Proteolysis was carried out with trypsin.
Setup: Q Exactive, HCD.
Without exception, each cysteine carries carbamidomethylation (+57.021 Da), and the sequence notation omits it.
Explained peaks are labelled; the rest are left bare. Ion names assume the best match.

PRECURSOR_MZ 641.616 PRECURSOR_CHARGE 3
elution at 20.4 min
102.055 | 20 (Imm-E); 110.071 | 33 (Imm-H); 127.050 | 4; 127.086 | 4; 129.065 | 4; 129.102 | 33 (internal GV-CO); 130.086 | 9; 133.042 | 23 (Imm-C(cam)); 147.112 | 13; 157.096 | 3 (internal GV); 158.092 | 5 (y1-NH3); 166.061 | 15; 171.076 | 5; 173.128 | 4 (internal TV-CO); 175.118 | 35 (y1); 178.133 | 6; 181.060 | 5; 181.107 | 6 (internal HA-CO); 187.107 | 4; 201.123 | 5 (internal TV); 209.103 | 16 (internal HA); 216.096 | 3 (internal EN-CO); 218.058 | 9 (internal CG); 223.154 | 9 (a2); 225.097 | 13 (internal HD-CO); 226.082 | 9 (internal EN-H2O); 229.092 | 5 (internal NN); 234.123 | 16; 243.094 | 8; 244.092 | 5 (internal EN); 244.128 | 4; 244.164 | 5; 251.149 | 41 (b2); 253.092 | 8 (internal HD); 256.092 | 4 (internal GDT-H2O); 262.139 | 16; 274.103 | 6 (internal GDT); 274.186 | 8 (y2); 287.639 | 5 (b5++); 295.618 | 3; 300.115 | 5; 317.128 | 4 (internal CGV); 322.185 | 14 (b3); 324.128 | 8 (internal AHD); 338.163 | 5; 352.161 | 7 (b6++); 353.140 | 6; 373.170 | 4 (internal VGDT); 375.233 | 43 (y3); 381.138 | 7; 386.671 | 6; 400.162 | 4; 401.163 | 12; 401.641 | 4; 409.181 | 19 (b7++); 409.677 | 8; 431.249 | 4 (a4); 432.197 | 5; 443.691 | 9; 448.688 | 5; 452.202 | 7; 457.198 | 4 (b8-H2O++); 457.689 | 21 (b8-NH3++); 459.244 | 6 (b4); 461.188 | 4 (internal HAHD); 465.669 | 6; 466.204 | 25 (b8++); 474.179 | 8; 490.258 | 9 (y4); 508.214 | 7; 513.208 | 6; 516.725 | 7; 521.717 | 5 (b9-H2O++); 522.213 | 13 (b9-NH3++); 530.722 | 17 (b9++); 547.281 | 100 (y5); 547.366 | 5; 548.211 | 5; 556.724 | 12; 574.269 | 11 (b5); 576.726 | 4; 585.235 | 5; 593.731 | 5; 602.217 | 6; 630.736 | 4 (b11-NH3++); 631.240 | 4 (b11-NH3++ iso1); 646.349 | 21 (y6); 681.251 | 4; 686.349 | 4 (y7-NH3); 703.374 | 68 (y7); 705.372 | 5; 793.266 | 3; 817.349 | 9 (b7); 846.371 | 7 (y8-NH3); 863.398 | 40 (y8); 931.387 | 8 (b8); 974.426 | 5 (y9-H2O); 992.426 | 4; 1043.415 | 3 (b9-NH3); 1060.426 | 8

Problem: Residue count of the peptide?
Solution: Number of residues: 17.

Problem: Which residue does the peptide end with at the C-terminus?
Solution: R, arginine.

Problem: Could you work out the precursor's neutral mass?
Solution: Using (m/z − 1.00728) × 3, the mass is 1921.826 Da.

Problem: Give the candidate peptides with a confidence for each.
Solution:
1. LHAHDENNECGVGDTVR: 0.99

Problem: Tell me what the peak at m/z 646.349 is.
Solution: Ion y6 is the peak at m/z 646.349: the last 6 residues (VGDTVR), charge 1+.

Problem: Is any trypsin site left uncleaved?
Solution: No missed cleavages.

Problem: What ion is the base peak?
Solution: m/z 547.281 represents y5, namely the last 5 residues (GDTVR), charge 1+.

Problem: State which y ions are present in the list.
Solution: y1, y2, y3, y4, y5, y6, y7 and y8.